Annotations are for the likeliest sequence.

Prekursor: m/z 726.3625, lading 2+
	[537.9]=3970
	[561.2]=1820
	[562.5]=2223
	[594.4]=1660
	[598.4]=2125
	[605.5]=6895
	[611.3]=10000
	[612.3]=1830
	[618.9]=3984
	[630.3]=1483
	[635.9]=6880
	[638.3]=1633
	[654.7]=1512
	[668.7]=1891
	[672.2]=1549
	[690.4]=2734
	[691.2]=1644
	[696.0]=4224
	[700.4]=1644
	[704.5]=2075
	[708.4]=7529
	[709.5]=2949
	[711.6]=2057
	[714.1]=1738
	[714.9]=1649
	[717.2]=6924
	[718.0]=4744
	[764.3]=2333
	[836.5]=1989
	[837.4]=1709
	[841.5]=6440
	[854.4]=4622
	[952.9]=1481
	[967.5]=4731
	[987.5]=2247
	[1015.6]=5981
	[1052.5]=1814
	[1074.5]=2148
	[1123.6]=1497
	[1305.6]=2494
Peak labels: y4 611.3, b6-H2O 708.4, prec-H2O(2+) 717.2, y9(2+) 605.5, b7 841.5, y7 967.5, y6 854.4, b6-H2O iso1 709.5, b10 1305.6, b5 598.4, y4 iso1 612.3
Ranked matches:
- LENKIQDWYDK: 99%
Modifications: none
Monoisotopic mass: 1450.7092 Da
Mass error: +0.8 ppm
Share of listed intensity explained: 44%
Precursor neutral mass: 1450.710 Da

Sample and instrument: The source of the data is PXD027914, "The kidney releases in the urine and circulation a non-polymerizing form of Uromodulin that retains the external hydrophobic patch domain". Sample species: Homo sapiens. Sample details: method: Orbitrap Fusion Lumos, trypsin digest, CID. Digestion enzyme: trypsin. Peptides were fragmented with CID. Fragment tolerance: 0.5 m/z.